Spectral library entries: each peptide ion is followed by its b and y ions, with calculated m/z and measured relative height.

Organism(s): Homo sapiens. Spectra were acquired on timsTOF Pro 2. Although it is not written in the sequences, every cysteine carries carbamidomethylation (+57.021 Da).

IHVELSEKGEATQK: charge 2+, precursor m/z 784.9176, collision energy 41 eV
251.150 519 b2
350.219 432 b3
376.219 96 y3
447.256 999 y4
479.261 874 b4
576.299 230 y5
592.345 451 b5
633.320 365 y6
679.377 106 b6
890.458 106 y8
936.515 519 b8
977.490 221 y9
1090.574 557 y10
1122.579 413 b10
1193.616 96 b11
1219.616 230 y11
1318.685 221 y12
1422.722 96 b13

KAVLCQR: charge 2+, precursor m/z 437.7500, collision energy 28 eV
412.292 185 b4
463.208 101 y3
576.292 571 y4
675.361 529 y5
746.398 999 y6

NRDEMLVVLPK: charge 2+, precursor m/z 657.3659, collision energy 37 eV
244.166 999 y2
515.221 896 b4
646.261 138 b5
759.345 172 b6
858.414 528 b7
957.482 436 b8
1070.566 597 b9

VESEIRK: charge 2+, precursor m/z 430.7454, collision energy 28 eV
229.118 65 b2
303.214 73 y2
316.150 38 b3
416.298 149 y3
445.193 99 b4
545.341 136 y4
632.373 999 y5

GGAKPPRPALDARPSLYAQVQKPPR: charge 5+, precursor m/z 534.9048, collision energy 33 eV
272.172 422 y2
369.224 394 y3
497.319 190 y4
508.288 225 b6
543.806 267 y9^2
566.317 302 b12^2
625.378 999 y5
664.389 239 b7
724.446 183 y6
736.410 98 b15^2
852.505 218 y7
874.484 77 b17^2
910.002 387 b18^2
923.542 359 y8
945.563 394 b10
974.032 324 b19^2
1060.590 77 b11
1086.605 218 y9

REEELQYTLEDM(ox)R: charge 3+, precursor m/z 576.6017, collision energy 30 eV
322.154 262 y2
544.236 250 b4
566.224 797 y4
657.306 999 y10^2
657.320 547 b5
780.356 297 y6
785.379 262 b6

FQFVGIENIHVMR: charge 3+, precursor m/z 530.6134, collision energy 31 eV
271.647 323 y4^2
276.134 848 b2
306.159 79 y2
385.211 999 y6^2
405.228 395 y3
449.732 331 y7^2
542.287 158 y4
584.319 79 y10^2
655.371 79 y5
769.414 165 y6
898.456 453 y7
1011.540 101 y8
1068.562 72 y9

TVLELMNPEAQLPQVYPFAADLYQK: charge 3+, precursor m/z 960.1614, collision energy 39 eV
438.235 999 y3
443.250 237 b4
526.774 566 y9^2
551.319 371 y4
556.334 391 b5
608.306 587 y10^2
666.346 494 y5
770.396 340 y13^2
801.417 598 b7
1039.533 814 y18^2
1052.541 350 y9
1215.604 288 y10
1226.609 556 b11
1339.680 515 y23^2
1339.693 268 b12
1539.784 474 y13

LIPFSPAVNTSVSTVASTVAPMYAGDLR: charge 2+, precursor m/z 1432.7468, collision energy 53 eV
460.251 895 y4
825.487 229 b8
922.445 728 y8
993.482 874 y9
1226.678 562 b12
1351.667 624 y13
1450.736 999 y14
1513.826 229 b15

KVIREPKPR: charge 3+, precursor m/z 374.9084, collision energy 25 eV
249.163 117 y4^2
272.172 320 y2
391.735 124 y6^2
400.267 41 y3
448.277 509 y7^2
474.803 170 b8^2
497.319 271 y4
497.811 999 y8^2
626.362 170 y5
626.398 215 b5
723.451 449 b6
782.463 87 y6

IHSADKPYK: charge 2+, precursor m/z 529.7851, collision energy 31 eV
407.229 764 y3
409.219 431 b4
524.246 999 b5
535.324 470 y4
721.388 509 y6
808.420 842 y7
912.457 470 b8

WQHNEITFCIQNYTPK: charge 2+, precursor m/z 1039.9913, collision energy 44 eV
244.166 724 y2
345.213 652 y3
452.204 536 b3
566.247 304 b4
622.320 739 y5
695.290 695 b5
808.374 637 b6
863.462 159 y7
1023.493 159 y8
1056.490 319 b8
1170.561 145 y9
1271.609 767 y10
1329.604 999 b10
1627.778 159 y13

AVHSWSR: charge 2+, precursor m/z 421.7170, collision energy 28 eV
308.172 122 b3
448.230 30 y3
535.262 999 y4
672.321 804 y5
771.390 73 y6

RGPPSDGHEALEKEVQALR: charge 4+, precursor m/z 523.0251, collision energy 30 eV
288.203 234 y2
359.240 402 y3
402.691 324 b8^2
408.235 145 b4
422.256 140 y7^2
467.212 603 b9^2
486.777 229 y8^2
487.299 965 y4
495.267 447 b5
502.731 999 b10^2
559.273 447 b11^2
578.838 117 y10^2
586.367 681 y5
610.294 547 b6
623.794 279 b12^2
643.359 452 y11^2
667.316 653 b7
715.410 273 y6
804.375 296 b8
841.429 134 y15^2
843.505 268 y7
972.547 56 y8
1085.631 56 y9
1156.668 346 y10